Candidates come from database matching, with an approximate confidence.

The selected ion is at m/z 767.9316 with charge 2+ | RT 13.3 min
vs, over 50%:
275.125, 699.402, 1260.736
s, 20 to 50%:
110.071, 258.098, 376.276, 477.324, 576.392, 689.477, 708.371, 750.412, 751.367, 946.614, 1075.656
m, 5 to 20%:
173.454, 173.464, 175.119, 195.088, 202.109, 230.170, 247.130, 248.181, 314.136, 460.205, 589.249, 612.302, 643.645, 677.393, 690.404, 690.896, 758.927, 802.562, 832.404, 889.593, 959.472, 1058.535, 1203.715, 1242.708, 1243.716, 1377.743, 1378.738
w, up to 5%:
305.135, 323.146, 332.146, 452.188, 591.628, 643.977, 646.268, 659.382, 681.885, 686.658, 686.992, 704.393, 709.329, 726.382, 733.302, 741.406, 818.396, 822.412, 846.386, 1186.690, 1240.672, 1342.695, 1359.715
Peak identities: imm H = 110.071 | internal-HG = 195.088 | whole tag = 230.170 | a_2 = 247.130 | b_2 = 275.125 | b_3-H2O = 314.136 | internal-HGQ = 323.146 | b_3 = 332.146 | y_1 = 376.276 | internal-HGQE = 452.188 | b_4 = 460.205 | y_2 = 477.324 | y_3 = 576.392 | b_5 = 589.249 | b_6 = 646.268 | y_4 = 689.477 | y_11^2 = 699.402 | b_7 = 733.302 | parent-H2O^2 = 758.927 | y_5 = 802.562 | a_8 = 818.396 | b_8 = 846.386 | y_6 = 889.593 | y_7 = 946.614 | b_9 = 959.472 | b_10 = 1058.535 | y_8 = 1075.656 | y_9-NH3 = 1186.690 | y_9 = 1203.715 | y_10-NH3 = 1243.716 | y_10 = 1260.736
Proposed sequence: HHGQEGSILVTK[+229.1629] [confident]
Modified residues: a TMT 6/10/11-plex tag on K12 | Elemental formula: C64[13C]4H112N19[15N]O20 | Backbone bonds with an ion: 11 of 11 | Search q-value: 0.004 | Protein: Mannose-1-phosphate guanylyltransferase catalytic subunit beta (GMPPB, Q9Y5P6) | Location: 126-137 | Protein's organism: Homo sapiens | Order taken from the database: none

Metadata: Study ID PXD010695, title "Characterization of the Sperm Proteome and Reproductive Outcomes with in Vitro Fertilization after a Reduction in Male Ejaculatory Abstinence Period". Sampled organism(s): Homo sapiens. The digestion used trypsin. Data were collected with HCD fragmentation on Orbitrap Fusion.